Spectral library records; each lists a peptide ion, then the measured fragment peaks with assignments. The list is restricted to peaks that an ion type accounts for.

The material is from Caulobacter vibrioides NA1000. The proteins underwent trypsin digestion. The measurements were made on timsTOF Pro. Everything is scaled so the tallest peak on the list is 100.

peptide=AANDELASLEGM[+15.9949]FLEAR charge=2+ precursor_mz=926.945
m/z=246.1515, h=22, annotation=y(2)
m/z=375.1987, h=51, annotation=y(3)
m/z=472.2049, h=46, annotation=internal-NDEL
m/z=483.1743, h=23, annotation=b(5)-H2O
m/z=484.1679, h=34, annotation=b(5)-NH3
m/z=488.2876, h=53, annotation=y(4)
m/z=501.1896, h=47, annotation=b(5)
m/z=596.2660, h=24, annotation=b(6)-H2O
m/z=597.2477, h=29, annotation=b(6)-NH3
m/z=614.2809, h=100, annotation=b(6)
m/z=667.2953, h=95, annotation=b(7)-H2O
m/z=685.3184, h=63, annotation=b(7)
m/z=754.3375, h=20, annotation=b(8)-H2O
m/z=772.3516, h=32, annotation=b(8)
m/z=839.4102, h=47, annotation=y(7)
m/z=840.4106, h=47, annotation=y(7) M+1
m/z=847.3976, h=25, annotation=y(15)-NH3²⁺
m/z=867.4224, h=57, annotation=b(9)-H2O
m/z=885.4330, h=29, annotation=b(9)
m/z=894.9417, h=26, annotation=precursor-CH4SO²⁺
m/z=895.4423, h=37, annotation=precursor-CH4SO²⁺ M+1
m/z=968.4421, h=91, annotation=y(8)
m/z=1014.4665, h=22, annotation=b(10)
m/z=1081.5498, h=29, annotation=y(9)
m/z=1168.5596, h=41, annotation=y(10)
m/z=1239.6051, h=37, annotation=y(11)
Match confidence: 0.99

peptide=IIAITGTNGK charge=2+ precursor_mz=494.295
m/z=227.1745, h=6, annotation=b(2)
m/z=298.2115, h=10, annotation=b(3)
m/z=318.1757, h=9, annotation=y(3)
m/z=374.1664, h=3, annotation=internal-TGTN
m/z=401.2173, h=3, annotation=y(4)-H2O
m/z=402.1956, h=2, annotation=y(4)-NH3
m/z=419.2247, h=2, annotation=y(4)
m/z=458.2368, h=3, annotation=y(5)-H2O
m/z=459.2183, h=4, annotation=y(5)-NH3
m/z=476.2471, h=13, annotation=y(5)
m/z=559.2859, h=2, annotation=y(6)-H2O
m/z=560.2627, h=6, annotation=y(6)-NH3
m/z=577.2939, h=59, annotation=y(6)
m/z=673.3530, h=2, annotation=y(7)-NH3
m/z=690.3781, h=26, annotation=y(7)
m/z=761.4152, h=100, annotation=y(8)
m/z=874.4993, h=15, annotation=y(9)
Match confidence: 0.99

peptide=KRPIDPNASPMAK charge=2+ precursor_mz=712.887
m/z=268.1742, h=2, annotation=b(2)-NH3
m/z=446.2395, h=2, annotation=y(4)
m/z=495.3463, h=1, annotation=b(4)
m/z=533.2750, h=3, annotation=y(5)
m/z=610.3657, h=12, annotation=b(5)
m/z=648.8400, h=2, annotation=y(12)²⁺
m/z=815.4103, h=13, annotation=y(8)
m/z=1140.5919, h=1, annotation=y(11)
m/z=1424.7677, h=100, annotation=precursor
Match confidence: 0.99